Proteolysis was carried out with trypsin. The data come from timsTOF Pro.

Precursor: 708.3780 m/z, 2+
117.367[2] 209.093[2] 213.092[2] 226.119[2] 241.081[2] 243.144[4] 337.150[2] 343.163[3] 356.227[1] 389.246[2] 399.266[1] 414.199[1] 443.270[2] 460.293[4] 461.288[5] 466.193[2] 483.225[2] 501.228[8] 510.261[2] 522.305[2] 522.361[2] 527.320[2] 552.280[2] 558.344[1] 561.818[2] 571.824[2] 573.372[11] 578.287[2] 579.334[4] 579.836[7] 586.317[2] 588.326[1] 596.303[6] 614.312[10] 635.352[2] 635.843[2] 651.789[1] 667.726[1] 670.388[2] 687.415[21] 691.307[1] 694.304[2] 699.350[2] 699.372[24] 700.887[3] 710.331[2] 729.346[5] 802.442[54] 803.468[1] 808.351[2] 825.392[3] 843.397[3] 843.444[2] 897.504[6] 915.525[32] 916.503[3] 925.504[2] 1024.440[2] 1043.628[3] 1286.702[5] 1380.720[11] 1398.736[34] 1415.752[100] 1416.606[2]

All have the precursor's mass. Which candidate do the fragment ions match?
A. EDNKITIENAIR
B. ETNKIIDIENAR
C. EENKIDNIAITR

The peptide is EENKIDNIAITR (C). Matched b and y ions per candidate: 1 for A, 2 for B and 14 for C.

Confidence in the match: 99%
Matched peaks:
* 1415.75 = precursor
* 802.44 = y7
* 915.53 = y8
* 699.37 = precursor-H2O²⁺
* 687.42 = y6
* 573.37 = y5
* 614.31 = b5
* 501.23 = b4
* 596.30 = b5-H2O
* 897.50 = y8-H2O
* 1286.70 = y11
* 729.35 = b6
* 243.14 = int NK
* 460.29 = y4
* 579.33 = y10²⁺
* 1043.63 = y9
* 343.16 = int IDN
* 843.40 = b7
* 670.39 = y6-NH3
* 522.31 = y9²⁺
* 443.27 = y4-NH3
* 483.23 = b4-H2O
* 389.25 = y3
* 586.32 = a5
* 635.35 = y11-NH3²⁺
* 241.08 = b2-H2O
* 414.20 = int DNIA
* 356.23 = int NKI